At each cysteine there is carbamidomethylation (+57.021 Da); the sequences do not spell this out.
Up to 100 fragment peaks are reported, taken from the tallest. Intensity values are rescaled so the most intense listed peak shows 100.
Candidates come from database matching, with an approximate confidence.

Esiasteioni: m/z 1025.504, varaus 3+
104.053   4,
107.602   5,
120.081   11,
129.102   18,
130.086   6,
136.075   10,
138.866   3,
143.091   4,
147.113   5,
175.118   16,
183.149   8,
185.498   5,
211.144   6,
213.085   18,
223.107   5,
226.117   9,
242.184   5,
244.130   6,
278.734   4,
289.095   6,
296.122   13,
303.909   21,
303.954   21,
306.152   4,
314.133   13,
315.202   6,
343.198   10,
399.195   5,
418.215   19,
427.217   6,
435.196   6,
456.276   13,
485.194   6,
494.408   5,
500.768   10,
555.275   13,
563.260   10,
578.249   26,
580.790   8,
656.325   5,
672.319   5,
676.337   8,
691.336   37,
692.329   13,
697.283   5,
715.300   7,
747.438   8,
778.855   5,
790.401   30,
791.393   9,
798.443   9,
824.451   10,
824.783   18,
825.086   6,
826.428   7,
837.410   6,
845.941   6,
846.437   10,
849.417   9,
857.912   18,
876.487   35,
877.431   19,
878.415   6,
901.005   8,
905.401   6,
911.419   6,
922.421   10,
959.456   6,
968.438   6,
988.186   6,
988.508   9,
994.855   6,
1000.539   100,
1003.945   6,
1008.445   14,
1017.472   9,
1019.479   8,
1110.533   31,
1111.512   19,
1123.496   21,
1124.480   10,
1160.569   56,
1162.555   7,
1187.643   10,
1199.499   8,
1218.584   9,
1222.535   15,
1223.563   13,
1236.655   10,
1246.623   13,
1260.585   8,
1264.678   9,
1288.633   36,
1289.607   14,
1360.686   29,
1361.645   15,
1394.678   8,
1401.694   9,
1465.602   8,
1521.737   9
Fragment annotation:
y1 +R 175.118
y3 +GW 418.215
y4 +C 578.249
y5 +L 691.336
y6 +V 790.401
y8 +PI 1000.539
y8^2 500.768
y9 +C 1160.569
y9^2 580.790
y10 +Q 1288.633
y11 +L 1401.694
y14^2 +PDT 857.912
b3 +GSV 244.130
b4 +V 343.198
b5 +L 456.276
b7 +KY 747.438
b8 +E 876.487
b12 1246.623
b13 +N 1360.686
b16^2 +PDT 837.410
y14-NH3^2 849.417
b3-H2O 226.117
b13-NH3^2 672.319
a4 315.202
internal PI-CO 183.149
internal PI 211.144
internal PD 213.085
internal LK 242.184
internal QC 289.095
internal PDT-H2O 296.122
internal PDT 314.133
internal PDTL 427.217
internal PDTLQ 555.275
imm Y 136.075
First choice: GSVVLKYEPDSANPDTLQCPIVLCGWR (prob. 0.99)
Theoretical neutral mass: 3073.5001 Da
Backbone bonds with an ion: 16 of 26
Protein's organism: Mus musculus
Neutral mass: 3073.490 Da

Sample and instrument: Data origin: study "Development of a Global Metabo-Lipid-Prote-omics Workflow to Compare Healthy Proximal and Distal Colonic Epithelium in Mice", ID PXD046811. Source organism: Mus musculus. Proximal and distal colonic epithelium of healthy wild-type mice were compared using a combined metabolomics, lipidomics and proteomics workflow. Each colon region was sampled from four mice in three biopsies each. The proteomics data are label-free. Sample conditions: genotype: wild type; health: healthy. Proteins were cut into peptides with trypsin. Spectra were acquired by HCD fragmentation; the instrument was Q Exactive HF-X.